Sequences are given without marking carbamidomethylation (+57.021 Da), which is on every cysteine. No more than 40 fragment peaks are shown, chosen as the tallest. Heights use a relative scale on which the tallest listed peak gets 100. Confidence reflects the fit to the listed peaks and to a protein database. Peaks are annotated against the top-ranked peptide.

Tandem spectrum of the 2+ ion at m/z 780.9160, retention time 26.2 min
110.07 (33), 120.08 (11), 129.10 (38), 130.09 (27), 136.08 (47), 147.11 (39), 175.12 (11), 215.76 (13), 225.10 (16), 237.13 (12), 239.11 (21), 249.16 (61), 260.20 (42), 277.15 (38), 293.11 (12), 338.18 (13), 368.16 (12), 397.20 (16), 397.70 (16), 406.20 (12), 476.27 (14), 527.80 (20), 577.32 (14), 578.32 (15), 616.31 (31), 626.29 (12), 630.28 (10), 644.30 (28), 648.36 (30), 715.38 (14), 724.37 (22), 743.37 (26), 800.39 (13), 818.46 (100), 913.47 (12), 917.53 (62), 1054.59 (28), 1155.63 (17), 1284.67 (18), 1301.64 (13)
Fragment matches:
147.11,y(1) +K
260.20,y(2) +L
476.27,y(4) +SE
577.32,y(5) +T
648.36,y(6) +A
818.46,y(8) +GI
917.53,y(9) +V
1054.59,y(10) +H
527.80,y(10) 2+
1155.63,y(11) +T
578.32,y(11) 2+
1284.67,y(12) +E
724.37,y(13) 2+ +Y
277.15,b(2) +IY
406.20,b(3) +E
644.30,b(5) +TH
743.37,b(6) +V
800.39,b(7) +G
913.47,b(8) +I
1301.64,b(12)
129.10,y(1)-H2O
130.09,y(1)-NH3
626.29,b(5)-H2O
249.16,a(2)
616.31,a(5)
715.38,a(6)
237.13,int HV
239.11,int TH
293.11,int YE
338.18,int THV
368.16,int ETH
110.07,Imm-H
136.08,Imm-Y
Candidates, best first:
* IYETHVGIATSELK | 0.99
Calculated mass: 1559.8195 Da; Explained intensity: 91%; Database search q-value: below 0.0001; From protein: 1,4-alpha-glucan branching enzyme (EmuJ_000239850, A0A087W1Q2); Protein positions: 187-200; Taxon: Echinococcus multilocularis; Stretches of unproven order: S11-E12

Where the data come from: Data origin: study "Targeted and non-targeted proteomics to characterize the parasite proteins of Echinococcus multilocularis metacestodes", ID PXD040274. The specimen is from Echinococcus multilocularis. Conditions of this sample: material: metacestode vesicle tissue; method: nanoLC C18, Q Exactive, data-dependent label-free. The protease here was trypsin. The method of fragmentation was HCD.